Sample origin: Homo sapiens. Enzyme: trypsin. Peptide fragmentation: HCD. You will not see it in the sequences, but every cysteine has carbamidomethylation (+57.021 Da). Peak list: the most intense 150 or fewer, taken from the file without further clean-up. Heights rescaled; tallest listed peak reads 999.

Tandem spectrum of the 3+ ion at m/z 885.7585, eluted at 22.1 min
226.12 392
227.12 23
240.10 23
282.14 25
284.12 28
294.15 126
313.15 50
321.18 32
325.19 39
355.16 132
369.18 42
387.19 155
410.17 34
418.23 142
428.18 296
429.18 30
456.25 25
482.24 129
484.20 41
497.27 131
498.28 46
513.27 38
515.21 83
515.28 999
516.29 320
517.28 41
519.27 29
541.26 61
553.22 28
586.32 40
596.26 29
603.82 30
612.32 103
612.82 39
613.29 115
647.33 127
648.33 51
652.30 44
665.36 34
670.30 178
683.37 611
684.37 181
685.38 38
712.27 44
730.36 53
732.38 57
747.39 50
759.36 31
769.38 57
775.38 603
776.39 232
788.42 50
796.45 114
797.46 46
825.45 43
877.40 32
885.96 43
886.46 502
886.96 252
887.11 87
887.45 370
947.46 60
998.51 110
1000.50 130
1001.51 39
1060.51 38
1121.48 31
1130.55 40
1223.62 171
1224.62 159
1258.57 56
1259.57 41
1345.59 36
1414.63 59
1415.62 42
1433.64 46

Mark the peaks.
321.18 y3 +SSK, 418.23 y4 +P, 515.28 y5 +P, 586.32 y6 +A, 683.37 y7 +P, 796.45 y8 +I, 456.25 y9(2+) +D, 998.51 y10 +S, 1223.62 y12 +PQ, 612.32 y12(2+), 294.15 b2 +[Carbamyl]-IH, 519.27 b4 +PQ, 647.33 b5 +Q, 775.38 b6 +Q, 1000.50 b8 +PQ, 1258.57 b10 +EE, 1345.59 b11 +S, 497.27 y5-H2O, 665.36 y7-H2O, 1060.51 y20-NH3(2+), 1414.63 b12-H2O, 747.39 a6, 226.12 internal PQ, 282.14 internal PPS, 313.15 internal SPQ, 355.16 internal PQE, 369.18 internal PPSS, 428.18 internal PQSD, 482.24 internal PQQQ, 541.26 internal PQSDI, 227.12 internal PQ M+1, 498.28 y5-H2O M+1, 516.29 y5 M+1, 612.82 y12(2+) M+1, 648.33 b5 M+1, 684.37 y7 M+1, 685.38 y7 M+2, 776.39 b6 M+1, 797.46 y8 M+1, 1001.51 b8 M+1, 1224.62 y12 M+1, 1259.57 b10 M+1, 1415.62 b12-H2O M+1

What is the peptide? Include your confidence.
[Carbamyl]-IHPQQQPQEESSPQSDIPAPPSSK (very strong)

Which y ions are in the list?
y3, y4, y5, y6, y7, y8, y9, y10 and y12.